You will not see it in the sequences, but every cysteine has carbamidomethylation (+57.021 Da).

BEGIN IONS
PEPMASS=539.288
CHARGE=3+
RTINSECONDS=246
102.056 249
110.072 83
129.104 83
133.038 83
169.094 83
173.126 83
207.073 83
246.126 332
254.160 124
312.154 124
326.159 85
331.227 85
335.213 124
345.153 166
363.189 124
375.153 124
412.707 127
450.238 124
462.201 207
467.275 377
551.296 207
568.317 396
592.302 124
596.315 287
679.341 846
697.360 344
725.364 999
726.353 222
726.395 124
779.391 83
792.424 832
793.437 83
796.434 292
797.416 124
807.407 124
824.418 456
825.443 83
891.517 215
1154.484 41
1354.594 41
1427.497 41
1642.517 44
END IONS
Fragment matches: [(725.36, "b6"), (679.34, "y6"), (792.42, "y7"), (824.42, "b7"), (568.32, "a5"), (467.28, "b4"), (697.36, "a6"), (596.32, "b5"), (102.06, "imm. E"), (462.20, "internal-ISTC"), (254.16, "b2"), (335.21, "b3-H2O"), (363.19, "b6²⁺"), (450.24, "b4-NH3"), (592.30, "y5"), (807.41, "b7-NH3")]
Peptide call: RPVNEEVISTCLAK (99%)
Elemental formula: C68H118N20O23S | Monoisotopic mass: 1614.8399 Da | Backbone bonds with an ion: 7 of 13 | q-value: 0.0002 | Precursor neutral mass: 1614.842 Da | Stretches of unproven order: R1-P2, V3-N4, T10-K14

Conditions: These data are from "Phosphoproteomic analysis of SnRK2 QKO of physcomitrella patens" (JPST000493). Experimental condition: organism: Physcomitrella patens. Peptides were produced with trypsin as the protease. What were the spectra measured on? TripleTOF 5600.